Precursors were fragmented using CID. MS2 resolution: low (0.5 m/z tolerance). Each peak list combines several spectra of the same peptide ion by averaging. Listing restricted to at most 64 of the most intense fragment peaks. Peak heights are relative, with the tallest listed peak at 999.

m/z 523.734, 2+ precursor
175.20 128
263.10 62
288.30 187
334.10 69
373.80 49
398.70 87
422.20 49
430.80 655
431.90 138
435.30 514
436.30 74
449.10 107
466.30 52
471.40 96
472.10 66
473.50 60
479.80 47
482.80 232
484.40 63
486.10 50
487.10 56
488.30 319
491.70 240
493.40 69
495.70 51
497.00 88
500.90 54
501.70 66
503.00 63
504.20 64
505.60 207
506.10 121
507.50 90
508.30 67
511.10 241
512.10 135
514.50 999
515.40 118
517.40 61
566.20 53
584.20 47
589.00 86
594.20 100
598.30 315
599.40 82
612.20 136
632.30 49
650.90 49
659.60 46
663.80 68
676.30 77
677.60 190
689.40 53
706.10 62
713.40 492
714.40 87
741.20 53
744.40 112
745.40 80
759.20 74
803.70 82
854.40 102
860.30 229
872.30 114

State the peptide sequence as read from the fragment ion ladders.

The uncharged mass of the precursor at m/z 523.734 (2+) is 1045.453 Da.

From a start of water plus a proton (19.018), the y ions read from the C-terminal end:
y1 175.20: +156.18 = R
y2 288.30: +113.10 = L/I
y3 435.30: +147.00 = F
y4 598.30: +163.00 = Y
y5 713.40: +115.10 = D
y6 860.30: +146.90 = tentatively F, or M(+15.99)
Last y -> MH+ (whole peptide): 186.16 = tentatively W, or A + D, or E + G, or S + V, order unknown

Reading from the N-terminal end, the b series starts at a proton (1.007):
b(n) 334.10: +333.09 = tentatively F + W, or M(+15.99) + W, order unknown
b(n) 449.10: +115.00 = D
b(n) 612.20: +163.10 = Y
b(n) 759.20: +147.00 = F
b(n) 872.30: +113.10 = L/I
Subtract the last b ion from the whole peptide (MH+, less water): 156.15 = R

Partial sequence: <186.16><146.90>DYFLR. Each L may be isoleucine.

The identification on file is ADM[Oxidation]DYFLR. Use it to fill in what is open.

186.16 Da is AD, whose residues add up to 186.064.
146.90 Da is M[Oxidation], whose residues add up to 147.035.
The peptide's calculated mass is 1045.454 Da.

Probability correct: 99%
Fragment annotation:
175.20 → y1+
288.30 → y2+
334.10 → b3+
430.80 → y6++
435.30 → y3+
436.30 → y3+ M+1
449.10 → b4+
488.30 → y7++
514.50 → prec-H2O++
584.20 → a5+
594.20 → b5-H2O+
598.30 → y4+
599.40 → y4+ M+1
612.20 → b5+
713.40 → y5+
714.40 → y5+ M+1
741.20 → b6-H2O+
759.20 → b6+
854.40 → b7-H2O+
860.30 → y6+
872.30 → b7+